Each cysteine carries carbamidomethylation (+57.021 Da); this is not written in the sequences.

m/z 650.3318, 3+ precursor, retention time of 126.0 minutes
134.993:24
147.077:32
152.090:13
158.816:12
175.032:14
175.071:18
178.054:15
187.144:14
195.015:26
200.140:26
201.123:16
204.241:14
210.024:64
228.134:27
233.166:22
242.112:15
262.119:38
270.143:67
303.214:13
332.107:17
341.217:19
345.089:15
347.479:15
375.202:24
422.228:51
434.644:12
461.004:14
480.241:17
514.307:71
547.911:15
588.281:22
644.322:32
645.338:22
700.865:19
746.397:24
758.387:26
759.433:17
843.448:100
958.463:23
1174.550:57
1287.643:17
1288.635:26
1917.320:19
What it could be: {"SSLFNLLSEDPTMPNRK": 0.99}
Modifications: none
Mass error: +0.6 ppm
Bonds covered: 8 of 16
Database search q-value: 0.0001
Identified fragments:
- y(7), 843.448
- y(4), 514.307
- b(3)-H2O, 270.143
- y(10), 1174.550
- y(7)(2+), 422.228
- internal-FN, 262.119
- a(2), 147.077
- y(11)(2+), 644.322
- internal-NL, 228.134
- internal-NL-CO, 200.140
- y(6), 746.397
- internal-LFN, 375.202
- y(12)(2+), 700.865
- internal-NLL, 341.217
- b(2), 175.071
- y(11), 1287.643
- internal-SED, 332.107
- internal-SL, 201.123
- y(2), 303.214

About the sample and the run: Species in the dataset: Leishmania tarentolae and Trypanosoma cruzi cruzi. Digestion: trypsin. Analysis was carried out on Q Exactive.